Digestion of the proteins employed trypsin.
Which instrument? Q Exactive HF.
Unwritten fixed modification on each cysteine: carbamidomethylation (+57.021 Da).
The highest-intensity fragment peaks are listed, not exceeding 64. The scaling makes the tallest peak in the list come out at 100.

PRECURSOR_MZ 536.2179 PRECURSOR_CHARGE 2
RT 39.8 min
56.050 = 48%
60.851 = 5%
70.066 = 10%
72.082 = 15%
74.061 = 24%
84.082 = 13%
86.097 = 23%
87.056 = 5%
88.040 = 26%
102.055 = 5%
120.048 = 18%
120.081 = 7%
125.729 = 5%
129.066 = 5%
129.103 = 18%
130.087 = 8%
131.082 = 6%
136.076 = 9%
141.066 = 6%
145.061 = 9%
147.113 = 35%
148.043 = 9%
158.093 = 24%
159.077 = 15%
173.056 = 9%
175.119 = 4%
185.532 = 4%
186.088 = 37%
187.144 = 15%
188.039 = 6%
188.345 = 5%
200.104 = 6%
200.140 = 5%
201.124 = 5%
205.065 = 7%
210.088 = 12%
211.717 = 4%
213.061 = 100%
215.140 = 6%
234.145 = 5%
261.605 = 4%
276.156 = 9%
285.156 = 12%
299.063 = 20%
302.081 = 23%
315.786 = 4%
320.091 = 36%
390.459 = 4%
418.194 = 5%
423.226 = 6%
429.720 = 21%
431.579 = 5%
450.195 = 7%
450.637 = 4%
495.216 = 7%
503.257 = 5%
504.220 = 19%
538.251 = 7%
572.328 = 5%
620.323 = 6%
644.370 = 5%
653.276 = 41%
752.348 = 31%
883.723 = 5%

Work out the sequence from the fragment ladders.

Given a precursor m/z of 536.2179 and a charge of 2+, the neutral mass equals 1070.421 Da.

With water plus a proton (19.018) as the starting point, the y ladder from the C-terminus reads:
y1 147.113: +128.095 = K
y2 276.156: +129.043 = E
y3 423.226: +147.070 = F
y4 538.251: +115.025 = D
y5 653.276: +115.025 = D
y6 752.348: +99.072 = V
From: last y ion; to: whole peptide (MH+); difference: 319.08 = an unassigned stretch

Start at 1.007 (a proton) and follow the b series from the N-terminus:
b2 173.056: +172.049 = a gap that fits D + G (order open)
b3 320.091: +147.035 = M(+15.99)

These steps get as far as <172.049>M[Oxidation]VDDFEK, leaving the gaps open.

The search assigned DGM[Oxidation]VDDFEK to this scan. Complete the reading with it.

172.049 = DG (calculated 172.048)
The whole peptide comes to 1070.423 Da, against 1070.421 measured.

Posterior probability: 99%
Matched peaks:
147.113	y1 +K
276.156	y2 +E
423.226	y3 +F
538.251	y4 +D
653.276	y5 +D
752.348	y6 +V
450.195	y7++ +M[Oxidation]
173.056	b2 +DG
320.091	b3 +M[Oxidation]
129.103	y1-H2O
130.087	y1-NH3
418.194	y7-CH4SO++
302.081	b3-H2O
88.040	a1
145.061	a2
504.220	parent-CH4SO++
72.082	imm(V)
84.082	imm(K-NH3)
102.055	imm(E)
120.081	imm(F)